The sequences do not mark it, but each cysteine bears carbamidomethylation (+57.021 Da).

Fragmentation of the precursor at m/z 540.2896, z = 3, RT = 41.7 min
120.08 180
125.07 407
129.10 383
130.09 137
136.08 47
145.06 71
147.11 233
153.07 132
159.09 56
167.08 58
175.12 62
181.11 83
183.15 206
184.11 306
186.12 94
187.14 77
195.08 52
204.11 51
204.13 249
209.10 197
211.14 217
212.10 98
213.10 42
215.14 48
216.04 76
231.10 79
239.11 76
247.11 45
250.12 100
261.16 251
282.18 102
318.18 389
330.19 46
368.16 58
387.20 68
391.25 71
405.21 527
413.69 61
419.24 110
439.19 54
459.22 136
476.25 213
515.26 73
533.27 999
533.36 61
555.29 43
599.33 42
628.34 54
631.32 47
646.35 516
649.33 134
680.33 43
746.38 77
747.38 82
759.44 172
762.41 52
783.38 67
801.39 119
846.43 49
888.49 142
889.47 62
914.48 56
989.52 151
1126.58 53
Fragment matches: y1+ +K = 147.11; y2+ +G = 204.13; y3+ +G = 261.16; y4+ +G = 318.18; y5+ +S = 405.21; y6+ +A = 476.25; y7+ +G = 533.27; y8+ +L = 646.35; y9+ +I = 759.44; y11+ +TE = 989.52; y12+ +H = 1126.58; b2+ +NP = 212.10; y1-H2O+ = 129.10; y1-NH3+ = 130.09; y2-H2O+ = 186.12; y5-H2O+ = 387.20; y6-NH3+ = 459.22; y8-H2O+ = 628.34; b2-NH3+ = 195.08; a2+ = 184.11; SG internal = 145.06; AH-CO internal = 181.11; PL-CO internal = 183.15; AH internal = 209.10; PL internal = 211.14; TE internal = 231.10; HT internal = 239.11; PLA internal = 282.18; HTE internal = 368.16; PLAH internal = 419.24; AHTE internal = 439.19; PLAHTE internal = 649.33
Possible peptides: {"NPPLAHTEILGASGGGK": "99%"}
PTMs: none; Molecular formula: C70H115N21O23; Theoretical neutral mass: 1617.8475 Da; Error: -0.3 ppm; Share of listed intensity explained: 72%; Protein match: Conjugal transfer protein (pilX4, B1VJ47); Position in protein: 539-555

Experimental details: The study covers Candida albicans and Proteus mirabilis HI4320. Experimental condition: strain: HI4320; medium: KBM cell culture medium; treatment: none (unconditioned medium); time: 5 h. Digestion enzyme: trypsin. The instrument in this experiment was Q Exactive HF.